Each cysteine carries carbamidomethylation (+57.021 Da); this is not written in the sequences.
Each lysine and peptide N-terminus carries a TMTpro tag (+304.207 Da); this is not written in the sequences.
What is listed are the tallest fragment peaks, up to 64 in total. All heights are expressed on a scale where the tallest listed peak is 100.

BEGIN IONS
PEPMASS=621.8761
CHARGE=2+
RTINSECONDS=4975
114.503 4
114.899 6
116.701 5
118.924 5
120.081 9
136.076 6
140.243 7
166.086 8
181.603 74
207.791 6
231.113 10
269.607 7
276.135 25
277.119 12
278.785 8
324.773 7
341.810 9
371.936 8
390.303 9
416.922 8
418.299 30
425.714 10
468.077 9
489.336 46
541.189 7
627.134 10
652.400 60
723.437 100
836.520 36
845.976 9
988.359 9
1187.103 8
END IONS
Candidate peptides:
1. LAYAIIQF	almost certain, 99%
Molecular formula: C55[13C]7H96N10[15N]2O14
Monoisotopic mass: 1241.7345 Da
Share of listed intensity explained: 61%
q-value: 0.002
From protein: Small glutamine-rich tetratricopeptide repeat-containing protein alpha (Sgta, Q8BJU0)
Residues: 7-14
Protein's organism: Mus musculus
Observed mass: 1241.738 Da
Cleavage: one end was not made by the enzyme
Labelled peaks:
120.081  immonium F
136.076  immonium Y
166.086  y1
276.135  y2-H2O
277.119  y2-NH3
390.303  a1
418.299  b1
489.336  b2
652.400  b3
723.437  b4
836.520  b5

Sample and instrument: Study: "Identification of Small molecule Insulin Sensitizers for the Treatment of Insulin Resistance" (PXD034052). The specimen is from Mus musculus. Recorded for this sample: multiplex: pooled TMTpro-16plex channels of mixed experimental conditions. Enzymatic digestion was performed using trypsin. Which instrument and fragmentation? Orbitrap Eclipse and HCD.